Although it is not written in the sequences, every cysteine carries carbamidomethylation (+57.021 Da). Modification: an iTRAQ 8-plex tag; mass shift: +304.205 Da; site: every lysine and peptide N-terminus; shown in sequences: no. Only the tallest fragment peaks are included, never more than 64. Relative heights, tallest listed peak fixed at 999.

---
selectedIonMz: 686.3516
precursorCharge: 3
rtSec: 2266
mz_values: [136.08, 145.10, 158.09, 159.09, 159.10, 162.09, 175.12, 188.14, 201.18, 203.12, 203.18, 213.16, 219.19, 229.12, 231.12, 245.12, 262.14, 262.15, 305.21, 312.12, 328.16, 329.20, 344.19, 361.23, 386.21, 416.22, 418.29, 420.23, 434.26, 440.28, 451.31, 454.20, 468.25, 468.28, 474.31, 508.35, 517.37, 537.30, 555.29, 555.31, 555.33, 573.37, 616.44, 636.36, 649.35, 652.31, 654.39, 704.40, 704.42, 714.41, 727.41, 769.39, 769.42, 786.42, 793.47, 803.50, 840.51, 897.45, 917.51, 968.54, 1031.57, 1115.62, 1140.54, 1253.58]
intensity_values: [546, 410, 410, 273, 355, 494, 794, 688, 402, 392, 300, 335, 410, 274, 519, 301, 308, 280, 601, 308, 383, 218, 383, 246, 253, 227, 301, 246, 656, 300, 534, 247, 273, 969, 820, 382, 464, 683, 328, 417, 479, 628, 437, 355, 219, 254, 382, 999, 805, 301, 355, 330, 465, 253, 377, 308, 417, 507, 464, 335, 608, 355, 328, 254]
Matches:
1) YSVDQENNVMVLVSR (prob. 0.99)
Modified residues: only the fixed ones | Chemical formula: C81[13C]7H145N24[15N]O29S | Calculated monoisotopic mass: 2056.0566 Da | Error: -11.5 ppm | Cleavages seen: 12 of 14 | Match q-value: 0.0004 | Source protein: START domain-containing protein (STARD7, A0ABI7YEK2) | Location: 244-258 | Precursor neutral mass: 2056.033 Da | Residues whose order the peaks leave open: V3-D4, N8-V9
Ion assignments: 175.12 y1, 262.15 y2, 361.23 y3, 474.31 y4, 573.37 y5, 704.42 y6, 917.51 y8, 1031.57 y9, 468.28 b1, 555.31 b2, 769.39 b4, 897.45 b5, 1140.54 b7, 158.09 y1-NH3, 245.12 y2-NH3, 344.19 y3-NH3, 537.30 b2-H2O, 636.36 b3-H2O, 440.28 a1, 136.08 Imm-Y, 305.21 whole tag

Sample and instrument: organism=Felis catus. Proteolysis was carried out with trypsin. Source instrument: TripleTOF 5600.